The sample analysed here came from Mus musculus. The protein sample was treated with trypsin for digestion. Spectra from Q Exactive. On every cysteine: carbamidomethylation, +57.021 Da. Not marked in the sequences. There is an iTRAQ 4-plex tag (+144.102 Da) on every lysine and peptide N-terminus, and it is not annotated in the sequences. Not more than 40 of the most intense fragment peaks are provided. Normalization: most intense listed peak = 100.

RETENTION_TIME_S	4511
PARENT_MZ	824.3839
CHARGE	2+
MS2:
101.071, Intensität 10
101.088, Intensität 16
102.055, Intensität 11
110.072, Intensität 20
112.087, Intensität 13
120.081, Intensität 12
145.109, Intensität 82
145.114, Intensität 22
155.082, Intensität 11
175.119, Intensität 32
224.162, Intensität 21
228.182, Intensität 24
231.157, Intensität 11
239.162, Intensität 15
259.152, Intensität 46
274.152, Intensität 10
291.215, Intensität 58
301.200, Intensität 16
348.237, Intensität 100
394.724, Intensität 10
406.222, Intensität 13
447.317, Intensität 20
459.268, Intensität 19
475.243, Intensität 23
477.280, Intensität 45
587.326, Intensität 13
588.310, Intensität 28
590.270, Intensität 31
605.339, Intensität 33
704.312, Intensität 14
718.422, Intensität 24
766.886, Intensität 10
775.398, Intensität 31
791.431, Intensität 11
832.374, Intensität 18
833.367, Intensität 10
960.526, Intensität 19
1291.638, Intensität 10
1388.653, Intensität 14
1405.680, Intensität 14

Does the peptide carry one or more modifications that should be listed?
Yes, namely phosphorylation on S3.

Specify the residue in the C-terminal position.
Lysine, written K.

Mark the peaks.
imm(Q) (101.071), imm(E) (102.055), imm(F) (120.081), whole tag (145.109), a1 (231.157), b1 (259.152), y1 (291.215), y2 (348.237), b2 (406.222), y3-H2O (459.268), b3-H3PO4 (475.243), y3 (477.280), y4-H2O (587.326), y4-NH3 (588.310), b4-H3PO4 (590.270), y4 (605.339), b5-H3PO4 (704.312), y5 (718.422), parent-H3PO4++ (775.398), b6-H3PO4 (832.374), y7 (960.526), y10-H3PO4 (1291.638)

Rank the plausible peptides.
NFS[+79.9663]DNQLQEGK, 99%

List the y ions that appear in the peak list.
y1, y2, y3, y4, y5 and y7.

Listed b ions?
b1 and b2.